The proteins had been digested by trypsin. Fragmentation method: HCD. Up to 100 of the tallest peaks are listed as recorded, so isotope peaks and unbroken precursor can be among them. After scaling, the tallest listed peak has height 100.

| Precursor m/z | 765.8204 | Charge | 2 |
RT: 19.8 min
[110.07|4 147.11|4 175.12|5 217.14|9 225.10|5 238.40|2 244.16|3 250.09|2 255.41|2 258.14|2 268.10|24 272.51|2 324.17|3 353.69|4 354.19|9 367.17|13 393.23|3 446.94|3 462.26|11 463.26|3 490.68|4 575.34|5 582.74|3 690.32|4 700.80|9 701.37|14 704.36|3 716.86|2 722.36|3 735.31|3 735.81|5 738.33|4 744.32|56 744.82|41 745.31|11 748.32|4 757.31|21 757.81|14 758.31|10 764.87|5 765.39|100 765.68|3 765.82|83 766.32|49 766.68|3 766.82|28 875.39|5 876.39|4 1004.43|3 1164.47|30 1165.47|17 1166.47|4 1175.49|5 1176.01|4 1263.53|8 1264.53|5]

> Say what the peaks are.
175.12 -> y1 +R | 393.23 -> y3 +AF | 738.33 -> y6 +C[+57.0215]NA | 875.39 -> y7 +H | 1004.43 -> y8 +E | 1164.47 -> y9 +C[+57.0215] | 582.74 -> y9^2 | 1263.53 -> y10 +V | 700.80 -> y11^2 +H | 268.10 -> b2 +[+43.0058]-SH | 367.17 -> b3 +V | 250.09 -> b2-18 | 757.31 -> p-17^2 | 765.82 -> p^2 | 110.07 -> immonium H | 757.81 -> p-17^2 M+1 | 758.31 -> p-17^2 M+2 | 766.32 -> p^2 M+1 | 766.82 -> p^2 M+2 | 876.39 -> y7 M+1 | 1165.47 -> y9 M+1 | 1166.47 -> y9 M+2 | 1264.53 -> y10 M+1

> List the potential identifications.
1. [+43.0058]-SHVC[+57.0215]EHC[+57.0215]NAAFR (confident)

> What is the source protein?
Zinc finger protein 148 (ZNF148, Q9UQR1), residues 170 to 181.

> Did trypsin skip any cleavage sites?
No missed cleavages.